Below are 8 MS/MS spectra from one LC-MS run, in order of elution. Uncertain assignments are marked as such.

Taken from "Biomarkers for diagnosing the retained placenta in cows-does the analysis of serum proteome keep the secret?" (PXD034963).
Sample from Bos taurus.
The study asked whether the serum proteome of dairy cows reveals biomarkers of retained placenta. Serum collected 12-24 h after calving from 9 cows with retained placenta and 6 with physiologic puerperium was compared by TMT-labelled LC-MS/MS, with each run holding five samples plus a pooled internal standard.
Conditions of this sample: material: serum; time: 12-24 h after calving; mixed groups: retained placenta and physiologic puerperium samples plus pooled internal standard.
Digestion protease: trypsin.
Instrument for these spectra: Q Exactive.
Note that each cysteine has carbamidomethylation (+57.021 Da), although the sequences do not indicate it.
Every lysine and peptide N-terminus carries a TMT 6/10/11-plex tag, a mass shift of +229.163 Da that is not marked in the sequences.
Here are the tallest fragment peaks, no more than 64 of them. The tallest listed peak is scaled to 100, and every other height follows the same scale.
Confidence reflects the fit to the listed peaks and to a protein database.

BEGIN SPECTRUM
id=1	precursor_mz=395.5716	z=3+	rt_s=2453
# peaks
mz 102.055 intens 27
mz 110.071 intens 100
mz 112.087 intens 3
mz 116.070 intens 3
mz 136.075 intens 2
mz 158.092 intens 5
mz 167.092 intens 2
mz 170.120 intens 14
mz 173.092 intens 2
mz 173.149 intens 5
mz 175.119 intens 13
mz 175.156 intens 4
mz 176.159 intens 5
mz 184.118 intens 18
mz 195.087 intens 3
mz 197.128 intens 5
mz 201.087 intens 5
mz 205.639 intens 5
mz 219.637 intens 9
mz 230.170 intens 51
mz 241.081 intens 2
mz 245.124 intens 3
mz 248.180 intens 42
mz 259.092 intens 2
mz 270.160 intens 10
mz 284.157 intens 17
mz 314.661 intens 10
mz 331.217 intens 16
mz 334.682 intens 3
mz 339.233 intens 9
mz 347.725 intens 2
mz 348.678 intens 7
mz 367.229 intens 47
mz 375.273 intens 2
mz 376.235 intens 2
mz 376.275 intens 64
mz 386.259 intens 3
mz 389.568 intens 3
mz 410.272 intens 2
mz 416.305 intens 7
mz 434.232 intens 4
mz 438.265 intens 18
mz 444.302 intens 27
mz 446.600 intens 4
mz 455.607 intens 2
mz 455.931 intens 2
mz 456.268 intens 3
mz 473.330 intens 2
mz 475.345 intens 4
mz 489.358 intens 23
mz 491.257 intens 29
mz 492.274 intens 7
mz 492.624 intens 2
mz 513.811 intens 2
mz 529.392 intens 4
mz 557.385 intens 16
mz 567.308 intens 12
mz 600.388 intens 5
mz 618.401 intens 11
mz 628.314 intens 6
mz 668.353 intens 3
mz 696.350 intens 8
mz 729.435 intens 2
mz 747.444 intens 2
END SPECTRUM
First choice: TLIHGATSR, 75%; else other, 25%
Neutral mass: 1183.693 Da
Peaks accounted for: y1 (175.119), y4 (434.232), y5 (491.257), y6 (628.314), y6²⁺ (314.661), b1 (331.217), b2 (444.302), b3 (557.385), b4²⁺ (347.725), b5²⁺ (376.235), y1-NH3 (158.092), y2-NH3 (245.124), b5-H2O²⁺ (367.229), a2 (416.305), a3 (529.392), precursor-H2O³⁺ (389.568), HG-CO internal (167.092), AT internal (173.092), HG internal (195.087), Imm-H (110.071), Imm-R-NH3 (112.087), cleaved tag (230.170)

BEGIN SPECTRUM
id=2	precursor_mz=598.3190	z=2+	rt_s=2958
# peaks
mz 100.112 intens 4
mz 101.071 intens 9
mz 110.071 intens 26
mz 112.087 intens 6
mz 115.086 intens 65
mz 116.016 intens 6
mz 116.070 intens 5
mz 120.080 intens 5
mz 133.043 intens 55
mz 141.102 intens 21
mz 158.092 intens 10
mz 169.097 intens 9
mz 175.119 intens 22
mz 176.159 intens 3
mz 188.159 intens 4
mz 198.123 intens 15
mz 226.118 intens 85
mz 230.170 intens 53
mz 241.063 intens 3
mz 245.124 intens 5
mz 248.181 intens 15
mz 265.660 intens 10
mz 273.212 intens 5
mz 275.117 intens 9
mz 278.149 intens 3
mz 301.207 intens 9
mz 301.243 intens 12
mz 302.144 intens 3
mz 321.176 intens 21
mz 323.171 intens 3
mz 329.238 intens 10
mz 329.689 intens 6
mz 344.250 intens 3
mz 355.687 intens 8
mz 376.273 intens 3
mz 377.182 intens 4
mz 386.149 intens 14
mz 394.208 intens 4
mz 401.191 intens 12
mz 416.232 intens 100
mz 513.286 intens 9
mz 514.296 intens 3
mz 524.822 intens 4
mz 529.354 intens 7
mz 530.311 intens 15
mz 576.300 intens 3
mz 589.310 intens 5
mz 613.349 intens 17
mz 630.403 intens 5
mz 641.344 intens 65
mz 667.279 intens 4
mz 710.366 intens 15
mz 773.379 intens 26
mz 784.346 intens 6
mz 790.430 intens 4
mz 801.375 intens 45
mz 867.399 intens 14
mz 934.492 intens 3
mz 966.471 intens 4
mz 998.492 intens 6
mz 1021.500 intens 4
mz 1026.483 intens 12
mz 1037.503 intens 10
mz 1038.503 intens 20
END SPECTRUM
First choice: VSITCSGRS, 65%; else other, 35%
Neutral mass: 1194.623 Da
Peaks accounted for: y6 (667.279), y8 (867.399), b1 (329.238), b3 (529.354), b4 (630.403), b5 (790.430), b7 (934.492), y2-NH3 (245.124), y3-NH3 (302.144), a1 (301.243), precursor-H2O²⁺ (589.310), Imm-R-NH3 (112.087), Imm-C(cam) (133.043), cleaved tag (230.170)

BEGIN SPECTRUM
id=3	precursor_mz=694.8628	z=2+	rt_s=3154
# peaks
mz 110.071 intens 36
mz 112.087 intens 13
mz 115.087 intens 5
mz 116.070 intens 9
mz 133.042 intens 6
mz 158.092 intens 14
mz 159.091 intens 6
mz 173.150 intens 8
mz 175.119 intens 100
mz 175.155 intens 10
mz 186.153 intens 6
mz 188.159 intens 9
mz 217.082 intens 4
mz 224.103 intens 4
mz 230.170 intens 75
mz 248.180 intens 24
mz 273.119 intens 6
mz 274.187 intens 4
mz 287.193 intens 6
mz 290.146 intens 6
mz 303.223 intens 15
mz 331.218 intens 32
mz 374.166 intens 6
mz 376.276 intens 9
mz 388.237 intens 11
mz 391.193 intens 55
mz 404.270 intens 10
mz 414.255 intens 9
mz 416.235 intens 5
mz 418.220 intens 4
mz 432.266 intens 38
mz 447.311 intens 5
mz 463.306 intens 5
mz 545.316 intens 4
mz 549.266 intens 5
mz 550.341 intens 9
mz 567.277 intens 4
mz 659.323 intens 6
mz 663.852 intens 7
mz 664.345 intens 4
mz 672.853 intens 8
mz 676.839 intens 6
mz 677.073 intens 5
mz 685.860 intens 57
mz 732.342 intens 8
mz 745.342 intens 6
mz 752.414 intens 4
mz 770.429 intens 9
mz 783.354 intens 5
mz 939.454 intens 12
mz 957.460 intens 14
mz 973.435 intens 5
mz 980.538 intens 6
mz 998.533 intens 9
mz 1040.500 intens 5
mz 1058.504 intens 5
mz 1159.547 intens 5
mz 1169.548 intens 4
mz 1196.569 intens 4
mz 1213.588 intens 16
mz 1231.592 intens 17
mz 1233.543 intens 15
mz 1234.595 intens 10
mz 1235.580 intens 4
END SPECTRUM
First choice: TTP[Oxidation]PQLDTDR, 65%; else TTPP[Oxidation]QLDTDR, 10%; else other, 25%
These differ only in where the modification sits.
Neutral mass: 1387.711 Da
Peaks accounted for (first sequence): y1 (175.119), y2 (290.146), y3 (391.193), y8 (957.460), y9 (1058.504), b1 (331.218), b2 (432.266), b3 (545.316), b5 (770.429), b7 (998.533), y1-NH3 (158.092), y2-NH3 (273.119), y3-NH3 (374.166), y8-H2O (939.454), y9-H2O (1040.500), b2-H2O (414.255), b5-H2O (752.414), a1 (303.223), a2 (404.270), precursor-H2O²⁺ (685.860), DT internal (217.082), P[Oxidation]PQLD internal (567.277), Imm-R-NH3 (112.087), cleaved tag (230.170)

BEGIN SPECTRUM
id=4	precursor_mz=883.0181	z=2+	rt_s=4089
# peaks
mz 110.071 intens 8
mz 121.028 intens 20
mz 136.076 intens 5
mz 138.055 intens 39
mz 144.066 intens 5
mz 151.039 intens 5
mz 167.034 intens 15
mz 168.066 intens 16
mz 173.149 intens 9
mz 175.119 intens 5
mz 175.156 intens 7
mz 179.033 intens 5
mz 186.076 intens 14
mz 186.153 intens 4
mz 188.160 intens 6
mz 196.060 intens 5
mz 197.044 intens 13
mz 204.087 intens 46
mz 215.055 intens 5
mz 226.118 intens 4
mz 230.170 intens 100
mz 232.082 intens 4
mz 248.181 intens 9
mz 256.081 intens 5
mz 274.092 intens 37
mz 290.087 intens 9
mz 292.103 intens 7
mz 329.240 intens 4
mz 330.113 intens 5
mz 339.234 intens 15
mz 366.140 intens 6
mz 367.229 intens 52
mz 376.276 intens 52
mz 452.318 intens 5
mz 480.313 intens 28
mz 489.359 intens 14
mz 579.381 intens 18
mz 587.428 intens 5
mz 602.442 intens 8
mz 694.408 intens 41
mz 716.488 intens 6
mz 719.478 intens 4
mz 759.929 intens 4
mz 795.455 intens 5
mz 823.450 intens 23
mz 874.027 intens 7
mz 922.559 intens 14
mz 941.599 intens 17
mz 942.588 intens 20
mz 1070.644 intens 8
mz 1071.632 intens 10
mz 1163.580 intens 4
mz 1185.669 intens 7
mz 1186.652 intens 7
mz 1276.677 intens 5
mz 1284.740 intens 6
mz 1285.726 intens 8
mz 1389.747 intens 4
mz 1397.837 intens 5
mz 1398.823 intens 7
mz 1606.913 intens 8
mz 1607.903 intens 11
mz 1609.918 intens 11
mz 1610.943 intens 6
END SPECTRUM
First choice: HLVDEPQ[Deamidated]NLIK, 95%
Modified residues: deamidation on Q7
Elemental formula: C74[13C]8H135N17[15N]2O23
Precursor error: +1.7 ppm
Neutral mass: 1764.022 Da
Residues whose order the peaks leave open: P6-Q7
Peaks accounted for: y1 (376.276), y2 (489.359), y3 (602.442), y4 (716.488), y6 (942.588), y7 (1071.632), y8 (1186.652), y9 (1285.726), y10 (1398.823), b1 (367.229), b2 (480.313), b3 (579.381), b4 (694.408), b5 (823.450), b8 (1163.580), b9 (1276.677), b10 (1389.747), a1 (339.234), a2 (452.318), a5 (795.455), Imm-H (110.071), cleaved tag (230.170)

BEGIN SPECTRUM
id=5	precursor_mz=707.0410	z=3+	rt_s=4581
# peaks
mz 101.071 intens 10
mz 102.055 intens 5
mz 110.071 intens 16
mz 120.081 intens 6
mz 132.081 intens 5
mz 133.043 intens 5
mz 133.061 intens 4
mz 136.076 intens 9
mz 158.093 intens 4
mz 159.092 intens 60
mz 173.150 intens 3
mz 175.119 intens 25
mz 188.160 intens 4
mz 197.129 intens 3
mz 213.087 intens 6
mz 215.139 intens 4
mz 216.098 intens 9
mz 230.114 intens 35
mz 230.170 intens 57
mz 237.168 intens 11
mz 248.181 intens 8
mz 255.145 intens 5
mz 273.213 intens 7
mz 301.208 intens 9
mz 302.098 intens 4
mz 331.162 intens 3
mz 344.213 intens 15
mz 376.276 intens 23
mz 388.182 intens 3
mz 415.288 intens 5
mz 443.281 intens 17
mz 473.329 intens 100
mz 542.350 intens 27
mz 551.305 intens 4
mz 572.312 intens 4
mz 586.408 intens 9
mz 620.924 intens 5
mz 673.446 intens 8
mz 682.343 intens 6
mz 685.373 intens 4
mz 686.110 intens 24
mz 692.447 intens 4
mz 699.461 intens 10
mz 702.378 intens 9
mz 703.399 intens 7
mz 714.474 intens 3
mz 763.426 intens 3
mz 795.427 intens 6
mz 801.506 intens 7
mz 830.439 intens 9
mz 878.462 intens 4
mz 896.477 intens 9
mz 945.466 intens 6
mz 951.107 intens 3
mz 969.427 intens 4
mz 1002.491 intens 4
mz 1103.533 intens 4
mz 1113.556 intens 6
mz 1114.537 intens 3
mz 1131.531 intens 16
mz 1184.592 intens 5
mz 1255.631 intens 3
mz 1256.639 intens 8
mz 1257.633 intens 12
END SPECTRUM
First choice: NVVCQN[Deamidated]GEWSQLPK via the M+1 peak, 90%
Modified residues: deamidation on N6
Elemental formula: C87[13C]8H150N22[15N]2O28S
Neutral mass: 2118.101 Da (M+1 peak)
Residues whose order the peaks leave open: none
Peaks accounted for: y1 (376.276), y2 (473.329), y2²⁺ (237.168), y3 (586.408), y4 (714.474), y5 (801.506), b1 (344.213), b2 (443.281), b3 (542.350), b4 (702.378), b5 (830.439), b6 (945.466), b7 (1002.491), b8 (1131.531), a2 (415.288), a8 (1103.533), SQ internal (216.098), N[Deamidated]GE internal (302.098), Imm-Q (101.071), Imm-E (102.055), Imm-C(cam) (133.043), Imm-W (159.092), cleaved tag (230.170)

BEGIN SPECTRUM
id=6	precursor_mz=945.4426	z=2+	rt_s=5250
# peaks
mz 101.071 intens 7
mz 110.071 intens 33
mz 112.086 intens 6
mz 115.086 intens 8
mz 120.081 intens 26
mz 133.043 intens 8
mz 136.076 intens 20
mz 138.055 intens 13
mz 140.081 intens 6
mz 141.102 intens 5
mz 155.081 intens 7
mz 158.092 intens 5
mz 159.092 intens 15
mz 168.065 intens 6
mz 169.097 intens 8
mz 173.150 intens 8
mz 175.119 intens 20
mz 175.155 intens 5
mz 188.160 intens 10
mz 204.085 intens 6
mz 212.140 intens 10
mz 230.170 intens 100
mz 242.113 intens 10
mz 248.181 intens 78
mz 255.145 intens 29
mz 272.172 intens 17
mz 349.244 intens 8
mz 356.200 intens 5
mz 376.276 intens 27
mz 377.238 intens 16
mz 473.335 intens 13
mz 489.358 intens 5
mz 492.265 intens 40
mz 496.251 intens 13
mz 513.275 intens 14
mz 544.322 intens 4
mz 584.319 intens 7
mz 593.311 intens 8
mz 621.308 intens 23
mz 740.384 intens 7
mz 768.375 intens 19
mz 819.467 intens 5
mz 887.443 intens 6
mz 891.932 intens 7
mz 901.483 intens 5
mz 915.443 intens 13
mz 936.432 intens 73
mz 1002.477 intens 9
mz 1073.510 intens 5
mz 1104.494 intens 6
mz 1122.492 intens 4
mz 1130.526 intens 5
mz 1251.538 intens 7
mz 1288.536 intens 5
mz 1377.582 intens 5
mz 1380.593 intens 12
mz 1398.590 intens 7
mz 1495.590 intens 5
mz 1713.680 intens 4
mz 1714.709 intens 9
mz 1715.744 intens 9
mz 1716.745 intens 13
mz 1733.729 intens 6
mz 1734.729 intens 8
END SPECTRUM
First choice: unassigned
Neutral mass: 1888.871 Da

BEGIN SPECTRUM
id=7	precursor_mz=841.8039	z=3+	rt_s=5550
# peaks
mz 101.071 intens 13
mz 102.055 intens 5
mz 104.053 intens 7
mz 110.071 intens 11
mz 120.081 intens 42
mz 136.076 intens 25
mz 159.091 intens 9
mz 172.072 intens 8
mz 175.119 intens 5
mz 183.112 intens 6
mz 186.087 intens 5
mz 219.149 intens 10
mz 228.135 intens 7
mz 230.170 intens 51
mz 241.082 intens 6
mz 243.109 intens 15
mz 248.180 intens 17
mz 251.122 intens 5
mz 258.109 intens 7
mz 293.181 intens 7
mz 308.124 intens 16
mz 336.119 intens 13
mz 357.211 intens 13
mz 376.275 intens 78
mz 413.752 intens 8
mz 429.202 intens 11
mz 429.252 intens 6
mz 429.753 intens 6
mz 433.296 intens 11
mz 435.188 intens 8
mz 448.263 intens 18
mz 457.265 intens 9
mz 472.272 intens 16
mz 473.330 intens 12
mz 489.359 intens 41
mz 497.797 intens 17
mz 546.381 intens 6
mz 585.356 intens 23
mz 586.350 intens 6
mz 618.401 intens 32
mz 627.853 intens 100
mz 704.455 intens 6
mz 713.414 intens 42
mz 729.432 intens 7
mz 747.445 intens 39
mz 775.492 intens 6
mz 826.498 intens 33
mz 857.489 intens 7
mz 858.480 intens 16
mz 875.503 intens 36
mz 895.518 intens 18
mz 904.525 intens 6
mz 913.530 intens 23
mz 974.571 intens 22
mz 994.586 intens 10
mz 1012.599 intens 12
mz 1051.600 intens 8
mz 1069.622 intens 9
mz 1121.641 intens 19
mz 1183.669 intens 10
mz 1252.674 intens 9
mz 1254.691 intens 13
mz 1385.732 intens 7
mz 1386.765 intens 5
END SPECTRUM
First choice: NQLQLSVGNAM[Oxidation]FVQEELK via the M+1 peak, 90%
Modified residues: oxidation on M11
Elemental formula: C105[13C]8H186N26[15N]2O34S
Neutral mass: 2522.390 Da (M+1 peak)
Residues whose order the peaks leave open: N1-Q2
Peaks accounted for: y1 (376.275), y2 (489.359), y3 (618.401), y4 (747.445), y5 (875.503), y6 (974.571), y7 (1121.641), b2 (472.272), b3 (585.356), b4 (713.414), b5 (826.498), b6 (913.530), b7 (1012.599), b8 (1069.622), b9 (1183.669), b10 (1254.691), y4-H2O (729.432), y5-H2O (857.489), y5-NH3 (858.480), y5-H2O²⁺ (429.252), b6-H2O (895.518), b7-H2O (994.586), b8-H2O (1051.600), GN internal (172.072), NA internal (186.087), VQ internal (228.135), GNA internal (243.109), QE internal (258.109), LSVG internal (357.211), Imm-Q (101.071), Imm-E (102.055), Imm-M (104.053), Imm-F (120.081), cleaved tag (230.170), y5-H2O²⁺ 13C (429.753)

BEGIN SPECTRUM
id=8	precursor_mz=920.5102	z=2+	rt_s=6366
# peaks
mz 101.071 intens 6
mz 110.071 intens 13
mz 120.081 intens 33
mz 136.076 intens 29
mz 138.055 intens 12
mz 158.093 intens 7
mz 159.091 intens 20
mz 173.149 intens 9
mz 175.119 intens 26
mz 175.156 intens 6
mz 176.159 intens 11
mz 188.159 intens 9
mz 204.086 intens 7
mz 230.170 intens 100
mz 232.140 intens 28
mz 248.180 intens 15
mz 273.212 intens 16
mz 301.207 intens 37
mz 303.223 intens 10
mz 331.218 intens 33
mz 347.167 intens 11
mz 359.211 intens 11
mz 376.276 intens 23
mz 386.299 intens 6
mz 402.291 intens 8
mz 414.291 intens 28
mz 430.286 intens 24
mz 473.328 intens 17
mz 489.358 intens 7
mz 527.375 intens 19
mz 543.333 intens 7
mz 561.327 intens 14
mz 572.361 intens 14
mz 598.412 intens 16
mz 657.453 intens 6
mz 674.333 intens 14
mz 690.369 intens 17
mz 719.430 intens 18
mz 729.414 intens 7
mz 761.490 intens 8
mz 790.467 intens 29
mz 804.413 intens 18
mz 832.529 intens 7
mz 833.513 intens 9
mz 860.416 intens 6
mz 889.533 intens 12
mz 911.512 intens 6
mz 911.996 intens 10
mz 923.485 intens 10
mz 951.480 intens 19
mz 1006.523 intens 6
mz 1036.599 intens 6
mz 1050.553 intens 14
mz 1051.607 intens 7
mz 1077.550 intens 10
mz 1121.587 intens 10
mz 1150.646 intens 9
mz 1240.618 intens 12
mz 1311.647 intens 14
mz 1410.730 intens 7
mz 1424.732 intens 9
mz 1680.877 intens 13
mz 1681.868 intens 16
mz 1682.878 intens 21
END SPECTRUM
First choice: TVMENFVAFVD[Dehydrated]K, 90%
Modified residues: dehydration on D11
Elemental formula: C80[13C]8H136N16[15N]2O22S
Precursor error: +2.8 ppm
Neutral mass: 1839.006 Da
Residues whose order the peaks leave open: V10-D11
Peaks accounted for: y1 (376.276), y3 (572.361), y4 (719.430), y5 (790.467), y6 (889.533), y7 (1036.599), y8 (1150.646), y10 (1410.730), b1 (331.218), b2 (430.286), b3 (561.327), b4 (690.369), b5 (804.413), b6 (951.480), b7 (1050.553), b8 (1121.587), a1 (303.223), a2 (402.291), a6 (923.485), precursor-NH3²⁺ (911.996), Imm-F (120.081), cleaved tag (230.170)